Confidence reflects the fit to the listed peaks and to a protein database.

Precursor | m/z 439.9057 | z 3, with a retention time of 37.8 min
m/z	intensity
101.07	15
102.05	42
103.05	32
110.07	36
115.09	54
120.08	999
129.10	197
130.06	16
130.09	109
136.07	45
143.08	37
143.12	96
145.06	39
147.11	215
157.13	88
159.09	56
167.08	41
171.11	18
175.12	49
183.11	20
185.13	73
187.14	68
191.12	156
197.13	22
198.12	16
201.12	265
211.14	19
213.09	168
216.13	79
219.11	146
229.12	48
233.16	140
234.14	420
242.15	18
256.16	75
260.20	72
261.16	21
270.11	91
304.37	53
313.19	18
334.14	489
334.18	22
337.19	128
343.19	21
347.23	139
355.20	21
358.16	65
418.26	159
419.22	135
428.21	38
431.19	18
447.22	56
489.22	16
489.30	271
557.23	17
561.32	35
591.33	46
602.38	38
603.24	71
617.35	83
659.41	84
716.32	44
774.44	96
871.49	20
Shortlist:
#1 FADIPN[+0.9840]GLAAISK [uncertain]
#2 FADIPN[+0.9840]GLAALSK [uncertain]
These differ only by I and L, which have the same mass.
Measured neutral mass: 1316.695 Da
Fragment assignments under the best match: 120.08 [imm. F]; 334.14 [b3]; 234.14 [y2]; 489.30 [y5]; 201.12 [y4-NH3^2+]; 147.11 [y1]; 129.10 [y1-H2O]; 213.09 [int PN[+0.9840]]; 418.26 [y4]; 191.12 [a2]; 219.11 [b2]; 347.23 [y3]; 419.22 [a4]; 130.09 [y1-NH3]; 774.44 [y8]; 143.12 [int GL-CO]; 270.11 [int PN[+0.9840]G]; 157.13 [int LA-CO]; 659.41 [y7]; 216.13 [y2-H2O]; 256.16 [int LAA]; 185.13 [int LA]; 447.22 [b4]; 115.09 [int AA-CO]; 229.12 [int DI]; 716.32 [b7]; 602.38 [y6]; 143.08 [int AA]; 343.19 [int AAIS]; 871.49 [y9]; 211.14 [int IP]; 171.11 [int GL]; 313.19 [int GLAA]; 242.15 [int GLA]

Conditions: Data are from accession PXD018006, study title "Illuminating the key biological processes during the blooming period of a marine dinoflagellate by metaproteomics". The sample was taken from Prorocentrum donghaiense. The sample: material: cells (field phytoplankton); setting: coastal sea, dinoflagellate bloom area; extract: tryptic peptides, high-pH reversed-phase fraction. The protease here was trypsin. Acquisition: HCD on Q Exactive HF.